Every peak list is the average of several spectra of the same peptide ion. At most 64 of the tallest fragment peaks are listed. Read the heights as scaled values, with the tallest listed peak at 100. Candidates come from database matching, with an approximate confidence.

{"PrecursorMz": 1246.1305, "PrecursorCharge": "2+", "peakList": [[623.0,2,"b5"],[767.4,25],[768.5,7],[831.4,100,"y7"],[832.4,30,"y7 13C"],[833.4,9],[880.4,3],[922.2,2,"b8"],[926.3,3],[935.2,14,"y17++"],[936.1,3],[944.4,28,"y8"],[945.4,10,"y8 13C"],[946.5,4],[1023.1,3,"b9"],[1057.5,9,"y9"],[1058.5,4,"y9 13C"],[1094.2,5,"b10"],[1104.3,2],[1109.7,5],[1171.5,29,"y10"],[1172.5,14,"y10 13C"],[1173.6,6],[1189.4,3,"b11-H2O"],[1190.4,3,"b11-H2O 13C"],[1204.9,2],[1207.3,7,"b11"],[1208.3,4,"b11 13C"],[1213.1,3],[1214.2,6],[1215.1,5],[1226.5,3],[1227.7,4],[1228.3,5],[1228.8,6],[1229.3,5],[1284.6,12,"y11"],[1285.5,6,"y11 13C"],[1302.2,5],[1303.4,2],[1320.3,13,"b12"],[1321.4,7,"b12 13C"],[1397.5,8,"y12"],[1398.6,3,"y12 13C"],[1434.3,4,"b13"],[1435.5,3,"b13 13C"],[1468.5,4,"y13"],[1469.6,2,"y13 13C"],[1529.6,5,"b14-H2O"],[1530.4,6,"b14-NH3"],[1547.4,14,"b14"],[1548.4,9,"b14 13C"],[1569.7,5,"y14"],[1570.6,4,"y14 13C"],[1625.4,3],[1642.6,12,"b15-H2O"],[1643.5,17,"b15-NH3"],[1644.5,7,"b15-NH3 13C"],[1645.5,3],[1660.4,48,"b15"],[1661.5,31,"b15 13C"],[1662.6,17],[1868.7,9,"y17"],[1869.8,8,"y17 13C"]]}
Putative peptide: SWFSDPSDTALLNLLPM[Oxidation]LDALR, 0.90
Modified residues: oxidation on M17
Matched intensity: 79%
Bond coverage: 9 of 21
Protein match: CTD nuclear envelope phosphatase 1 (Ctdnep1, Q3B7T6)
Residues: 204-225
Species: Rattus norvegicus

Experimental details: Taxonomy: Rattus norvegicus. The experiment used CID for fragmentation. Fragment tolerance: 0.5 m/z.